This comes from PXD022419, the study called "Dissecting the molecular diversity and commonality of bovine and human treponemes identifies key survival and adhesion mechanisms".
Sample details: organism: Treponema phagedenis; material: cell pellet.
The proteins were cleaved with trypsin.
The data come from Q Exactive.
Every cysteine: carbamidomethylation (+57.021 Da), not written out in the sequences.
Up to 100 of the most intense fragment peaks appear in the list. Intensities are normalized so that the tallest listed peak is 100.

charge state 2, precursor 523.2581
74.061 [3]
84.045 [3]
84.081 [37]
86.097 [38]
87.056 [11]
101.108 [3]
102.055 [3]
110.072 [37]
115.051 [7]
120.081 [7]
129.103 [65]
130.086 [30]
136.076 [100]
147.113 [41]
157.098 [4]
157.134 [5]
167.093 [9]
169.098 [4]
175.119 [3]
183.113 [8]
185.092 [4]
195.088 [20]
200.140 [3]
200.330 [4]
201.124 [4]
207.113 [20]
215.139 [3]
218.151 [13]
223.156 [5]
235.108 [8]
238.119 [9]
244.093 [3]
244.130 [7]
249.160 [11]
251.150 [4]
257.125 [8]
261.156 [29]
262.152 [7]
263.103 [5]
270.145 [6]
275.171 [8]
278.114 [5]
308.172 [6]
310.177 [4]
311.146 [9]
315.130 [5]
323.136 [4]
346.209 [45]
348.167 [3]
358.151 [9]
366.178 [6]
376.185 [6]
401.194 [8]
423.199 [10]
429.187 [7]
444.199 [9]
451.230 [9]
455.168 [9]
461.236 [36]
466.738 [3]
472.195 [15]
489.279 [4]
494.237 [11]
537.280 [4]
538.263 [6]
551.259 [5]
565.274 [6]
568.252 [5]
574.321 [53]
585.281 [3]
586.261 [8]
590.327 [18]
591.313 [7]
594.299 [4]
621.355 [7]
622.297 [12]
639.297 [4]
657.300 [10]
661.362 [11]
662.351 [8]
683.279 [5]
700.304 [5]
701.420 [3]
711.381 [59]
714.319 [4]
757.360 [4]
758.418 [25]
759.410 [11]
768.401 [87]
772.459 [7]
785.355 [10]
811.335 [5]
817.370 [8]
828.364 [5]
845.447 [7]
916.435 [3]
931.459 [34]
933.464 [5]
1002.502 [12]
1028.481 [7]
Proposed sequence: [Carbamyl]-AYGHIDAGAK (good)
Precursor mass error: +2.7 ppm | Bond coverage: 9 of 9
Peak identities: 147.11 [y1] | 218.15 [y2] | 275.17 [y3] | 346.21 [y4] | 461.24 [y5] | 574.32 [y6] | 711.38 [y7] | 768.40 [y8] | 931.46 [y9] | 115.05 [b1] | 278.11 [b2] | 472.20 [b4] | 585.28 [b5] | 700.30 [b6] | 828.36 [b8] | 129.10 [y1-H2O] | 130.09 [y1-NH3] | 200.14 [y2-H2O] | 201.12 [y2-NH3] | 87.06 [a1] | 444.20 [a4] | 167.09 [internal-GH-CO] | 195.09 [internal-GH] | 223.16 [internal-HI-CO] | 244.09 [internal-DAG] | 251.15 [internal-HI] | 308.17 [internal-GHI] | 315.13 [internal-DAGA] | 358.15 [internal-YGH] | 366.18 [internal-HID] | 423.20 [internal-GHID] | 84.08 [imm. K-NH3] | 86.10 [imm. L/I] | 101.11 [imm. K] | 110.07 [imm. H] | 136.08 [imm. Y]